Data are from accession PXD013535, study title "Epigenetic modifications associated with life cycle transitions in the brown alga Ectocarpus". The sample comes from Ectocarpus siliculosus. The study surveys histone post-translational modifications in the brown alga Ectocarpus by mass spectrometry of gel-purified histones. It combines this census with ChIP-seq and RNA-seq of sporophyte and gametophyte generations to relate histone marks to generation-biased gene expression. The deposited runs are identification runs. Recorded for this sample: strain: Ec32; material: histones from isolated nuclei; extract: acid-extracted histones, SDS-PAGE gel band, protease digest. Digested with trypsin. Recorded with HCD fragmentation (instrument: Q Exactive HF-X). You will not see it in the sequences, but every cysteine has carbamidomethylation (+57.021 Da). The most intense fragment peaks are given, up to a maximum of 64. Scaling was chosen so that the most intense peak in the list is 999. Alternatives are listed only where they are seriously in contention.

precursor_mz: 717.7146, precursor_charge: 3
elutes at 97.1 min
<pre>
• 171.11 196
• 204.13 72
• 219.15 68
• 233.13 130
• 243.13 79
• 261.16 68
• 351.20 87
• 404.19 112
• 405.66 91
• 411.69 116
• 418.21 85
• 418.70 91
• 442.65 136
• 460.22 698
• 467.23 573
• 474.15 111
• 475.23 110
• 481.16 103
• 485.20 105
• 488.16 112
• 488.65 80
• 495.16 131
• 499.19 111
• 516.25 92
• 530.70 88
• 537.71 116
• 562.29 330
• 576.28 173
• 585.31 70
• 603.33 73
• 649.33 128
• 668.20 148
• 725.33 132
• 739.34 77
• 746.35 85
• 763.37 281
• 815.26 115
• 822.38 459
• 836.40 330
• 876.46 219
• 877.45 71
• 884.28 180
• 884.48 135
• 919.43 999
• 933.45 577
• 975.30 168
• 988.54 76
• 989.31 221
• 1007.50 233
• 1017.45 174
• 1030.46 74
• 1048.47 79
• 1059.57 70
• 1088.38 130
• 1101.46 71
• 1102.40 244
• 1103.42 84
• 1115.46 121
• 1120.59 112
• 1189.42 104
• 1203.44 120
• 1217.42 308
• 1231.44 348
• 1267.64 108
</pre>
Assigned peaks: 204.13 = y2, 351.20 = y3, 233.13 = y4^2+, 562.29 = y5, 649.33 = y6, 763.37 = y7, 876.46 = y8, 1007.50 = y9, 1120.59 = y10, 1267.64 = y11, 171.11 = b2, 884.48 = b10, 746.35 = y7-17
Interpretation: AVVGSSLGNVFLMLNSPNFGK
How sure: 99%
Could also be: none
PTMs: none; Explained intensity: 19%; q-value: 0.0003; Residues the ladder does not order: A1-V2, V3-V10, G20-K21